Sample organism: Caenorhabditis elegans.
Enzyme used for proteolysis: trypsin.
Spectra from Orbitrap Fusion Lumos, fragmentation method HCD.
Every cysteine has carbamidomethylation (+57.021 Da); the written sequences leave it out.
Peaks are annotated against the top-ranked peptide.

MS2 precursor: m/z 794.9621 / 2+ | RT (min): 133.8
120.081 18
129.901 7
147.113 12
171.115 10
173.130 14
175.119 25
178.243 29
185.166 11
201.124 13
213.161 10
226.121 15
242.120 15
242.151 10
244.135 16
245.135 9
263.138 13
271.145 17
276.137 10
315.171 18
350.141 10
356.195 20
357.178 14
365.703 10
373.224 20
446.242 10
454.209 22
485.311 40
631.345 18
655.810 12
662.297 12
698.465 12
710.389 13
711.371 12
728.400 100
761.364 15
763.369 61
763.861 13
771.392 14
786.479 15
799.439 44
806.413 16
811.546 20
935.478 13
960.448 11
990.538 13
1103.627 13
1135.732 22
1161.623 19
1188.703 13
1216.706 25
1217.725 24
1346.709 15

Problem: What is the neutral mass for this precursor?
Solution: Neutral mass = 2 × (m/z − 1.00728) = 1587.910 Da.

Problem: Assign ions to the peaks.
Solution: 175.119 y(1) +R, 373.224 y(3) +PT, 698.465 y(6) +VLL, 811.546 y(7) +L, 1135.732 y(11), 454.209 b(4), 446.242 b(9)^2, 990.538 b(10) +V, 1103.627 b(11) +L, 1216.706 b(12) +L, 356.195 y(3)-NH3, 662.297 b(7)-NH3, 761.364 b(8)-NH3, 226.121 int(GPA)

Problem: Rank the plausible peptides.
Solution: [-17.0265]-QRGEGPAVLVLLPTR 0.99